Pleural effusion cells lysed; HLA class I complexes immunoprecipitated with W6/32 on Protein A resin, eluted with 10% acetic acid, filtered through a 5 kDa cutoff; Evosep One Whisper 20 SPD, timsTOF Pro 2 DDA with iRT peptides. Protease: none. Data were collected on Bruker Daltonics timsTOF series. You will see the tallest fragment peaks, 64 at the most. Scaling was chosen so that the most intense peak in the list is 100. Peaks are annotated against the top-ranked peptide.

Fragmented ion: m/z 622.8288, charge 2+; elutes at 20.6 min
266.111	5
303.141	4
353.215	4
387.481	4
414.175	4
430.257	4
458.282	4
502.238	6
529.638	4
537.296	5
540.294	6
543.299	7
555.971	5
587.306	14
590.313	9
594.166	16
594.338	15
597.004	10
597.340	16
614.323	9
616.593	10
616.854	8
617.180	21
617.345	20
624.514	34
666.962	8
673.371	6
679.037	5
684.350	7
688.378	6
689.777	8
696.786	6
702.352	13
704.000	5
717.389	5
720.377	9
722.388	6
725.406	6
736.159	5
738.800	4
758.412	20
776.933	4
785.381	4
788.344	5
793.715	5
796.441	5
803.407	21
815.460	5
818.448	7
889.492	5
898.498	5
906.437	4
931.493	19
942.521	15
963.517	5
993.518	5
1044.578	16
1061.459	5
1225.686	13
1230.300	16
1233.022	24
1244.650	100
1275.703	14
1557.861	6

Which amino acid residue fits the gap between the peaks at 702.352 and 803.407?
The observed gap, 101.055, agrees with the residue mass of threonine (T), 101.048.

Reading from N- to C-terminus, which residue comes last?
Phenylalanine, i.e. F.

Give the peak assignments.
1244.65 = prec, 803.41 = y7, 931.49 = y8, 1044.58 = y9, 942.52 = b9, 587.31 = y10²⁺, 702.35 = y6, 614.32 = prec-NH3²⁺, 684.35 = y6-H2O, 540.29 = b10²⁺, 725.41 = b7-H2O, 502.24 = y4, 796.44 = b8-H2O, 303.14 = y2, 785.38 = y7-H2O, 414.18 = y3-NH3, 430.26 = int(LKTS)

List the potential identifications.
1) AELKTSLAQHF (confident, 99%)